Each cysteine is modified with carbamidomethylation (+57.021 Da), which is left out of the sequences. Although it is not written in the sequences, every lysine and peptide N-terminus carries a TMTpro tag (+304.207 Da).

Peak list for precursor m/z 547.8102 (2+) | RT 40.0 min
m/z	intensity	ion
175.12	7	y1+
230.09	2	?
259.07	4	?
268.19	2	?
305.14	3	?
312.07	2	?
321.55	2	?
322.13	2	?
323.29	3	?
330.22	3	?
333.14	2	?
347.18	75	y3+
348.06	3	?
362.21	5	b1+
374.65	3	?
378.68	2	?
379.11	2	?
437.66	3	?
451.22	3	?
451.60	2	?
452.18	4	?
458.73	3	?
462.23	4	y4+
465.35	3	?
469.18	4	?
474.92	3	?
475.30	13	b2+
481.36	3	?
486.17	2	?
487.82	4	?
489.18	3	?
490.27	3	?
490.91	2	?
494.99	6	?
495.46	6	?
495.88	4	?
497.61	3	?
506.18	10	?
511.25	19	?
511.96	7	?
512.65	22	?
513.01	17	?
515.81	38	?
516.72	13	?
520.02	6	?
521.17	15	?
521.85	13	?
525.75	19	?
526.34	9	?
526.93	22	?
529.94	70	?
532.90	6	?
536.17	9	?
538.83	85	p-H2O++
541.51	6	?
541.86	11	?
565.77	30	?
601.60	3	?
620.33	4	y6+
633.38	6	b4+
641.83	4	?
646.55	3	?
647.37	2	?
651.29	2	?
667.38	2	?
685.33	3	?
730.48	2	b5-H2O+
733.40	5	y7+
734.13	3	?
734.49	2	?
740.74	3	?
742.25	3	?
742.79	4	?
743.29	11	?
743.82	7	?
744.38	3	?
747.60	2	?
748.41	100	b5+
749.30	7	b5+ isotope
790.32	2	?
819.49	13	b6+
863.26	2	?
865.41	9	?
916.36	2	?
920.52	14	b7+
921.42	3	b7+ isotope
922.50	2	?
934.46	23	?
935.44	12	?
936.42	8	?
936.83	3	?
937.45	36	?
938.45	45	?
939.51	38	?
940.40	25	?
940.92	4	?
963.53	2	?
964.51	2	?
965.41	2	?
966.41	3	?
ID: GLGTDATR
Estimated probability: 99%
Chemical formula: C39[13C]7H80N12[15N]2O16; Calculated monoisotopic mass: 1093.6052 Da; Share of listed intensity explained: 33%; Protein: Cys-tRNA(Pro) deacylase YbaK (KY5_7030, A0A291QKF2); Location: 292-299; Protein's organism: Streptomyces formicae; Observed mass: 1093.606 Da; Residues whose order the peaks leave open: G3-T4

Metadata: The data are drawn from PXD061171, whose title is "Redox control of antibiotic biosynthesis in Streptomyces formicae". Species: Streptomyces formicae. Experimental condition: material: whole-cell biomass; medium: SFM agar; time: 5 days growth. Cleaved with trypsin. Note that the data were acquired on Orbitrap Eclipse with CID fragmentation. Fragment tolerance: 0.5 m/z.